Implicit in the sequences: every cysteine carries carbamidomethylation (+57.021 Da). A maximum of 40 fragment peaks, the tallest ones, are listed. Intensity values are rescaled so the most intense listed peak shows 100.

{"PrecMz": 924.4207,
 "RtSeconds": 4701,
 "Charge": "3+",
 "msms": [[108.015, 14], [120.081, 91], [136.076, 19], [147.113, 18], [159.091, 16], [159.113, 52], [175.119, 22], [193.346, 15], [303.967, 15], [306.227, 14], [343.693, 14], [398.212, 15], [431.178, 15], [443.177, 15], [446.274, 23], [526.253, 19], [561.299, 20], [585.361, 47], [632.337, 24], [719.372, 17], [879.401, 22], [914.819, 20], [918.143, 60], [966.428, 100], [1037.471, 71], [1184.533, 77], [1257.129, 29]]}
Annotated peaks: y1 = 175.119 | y4 = 446.274 | y5 = 561.299 | y6 = 632.337 | y7 = 719.372 | y8 = 879.401 | y9 = 966.428 | y10 = 1037.471 | y11 = 1184.533 | b4 = 431.178 | b5-H2O = 526.253 | a2 = 159.113 | internal-PTED = 443.177 | immonium F = 120.081 | immonium W = 159.091
Assignment: SVEDLQWSPTEDTVFASCSADASIR (prob. 90%)
Mods: only the fixed ones
Calculated monoisotopic mass: 2770.2392 Da
Error: +0.4 ppm
Matched intensity: 68%
Cleavages seen: 10 of 24
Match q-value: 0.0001
Taxon: Mus musculus
Precursor neutral mass: 2770.240 Da
Order taken from the database: S1-D4, L5-V14, A22-I24

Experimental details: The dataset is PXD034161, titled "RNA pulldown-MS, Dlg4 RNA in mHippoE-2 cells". Sample organism: Mus musculus. The proteins underwent trypsin digestion. Instrument for these spectra: Q Exactive HF.